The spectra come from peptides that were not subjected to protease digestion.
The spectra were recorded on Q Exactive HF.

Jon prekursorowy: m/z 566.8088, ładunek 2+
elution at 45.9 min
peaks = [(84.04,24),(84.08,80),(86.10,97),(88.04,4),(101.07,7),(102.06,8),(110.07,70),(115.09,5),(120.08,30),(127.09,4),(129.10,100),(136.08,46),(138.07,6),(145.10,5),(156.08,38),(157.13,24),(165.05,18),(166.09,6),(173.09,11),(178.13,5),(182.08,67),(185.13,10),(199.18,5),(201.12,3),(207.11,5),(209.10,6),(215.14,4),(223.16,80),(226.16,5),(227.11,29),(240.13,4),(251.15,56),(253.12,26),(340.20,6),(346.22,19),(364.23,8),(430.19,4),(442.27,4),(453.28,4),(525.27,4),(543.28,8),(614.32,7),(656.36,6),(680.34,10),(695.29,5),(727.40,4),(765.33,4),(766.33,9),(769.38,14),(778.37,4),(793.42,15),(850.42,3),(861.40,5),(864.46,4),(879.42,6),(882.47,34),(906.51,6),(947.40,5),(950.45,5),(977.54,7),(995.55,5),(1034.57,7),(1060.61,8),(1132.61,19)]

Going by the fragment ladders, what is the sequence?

The precursor ion (m/z 566.8088, charge 2+) has a neutral mass of 1131.603 Da.

y-ion ladder, read starting at the C-terminus, from H2O plus a proton (19.018):
y1 156.08: +137.06 = H
y2 227.11: +71.03 = A
y3 340.20: +113.09 = L/I
y4 453.28: +113.08 = L/I
y ion 769.38: +316.10 = an unresolved gap
y ion 882.47: +113.09 = L/I
y ion 995.55: +113.08 = L/I
From the final y ion to the whole peptide (MH+): 137.06 = H

b-ion series, N-terminus onward, starting at 1.007 (a proton):
b2 251.15: +250.14 = maybe H + L/I; order not shown
b3 364.23: +113.08 = L/I
b ion 680.34: +316.11 = an unresolved gap
b ion 793.42: +113.08 = L/I
b ion 906.51: +113.09 = L/I
b ion 977.54: +71.03 = A
MH+ minus water minus the last b ion: 137.06 = H

Reading, N- to C-terminus: HLL(316.11 Da)LLAH (unresolved stretches are given as masses). I and L are not distinguished.

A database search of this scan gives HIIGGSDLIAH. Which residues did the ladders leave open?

- GGSD: calculated 316.102, observed 316.11
Peptide mass: 1131.604 Da (calculated).

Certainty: very high, 99%
Fragment ions:
m/z 156.08: y1
m/z 227.11: y2
m/z 340.20: y3
m/z 453.28: y4
m/z 769.38: y8
m/z 882.47: y9
m/z 995.55: y10
m/z 251.15: b2
m/z 364.23: b3
m/z 680.34: b7
m/z 793.42: b8
m/z 906.51: b9
m/z 977.54: b10
m/z 138.07: y1-H2O
m/z 209.10: y2-H2O
m/z 864.46: y9-H2O
m/z 346.22: b3-H2O
m/z 223.16: a2
m/z 1132.61: p
m/z 157.13: int IA-CO
m/z 185.13: int IA
m/z 86.10: L/I immonium
m/z 88.04: D immonium
m/z 110.07: H immonium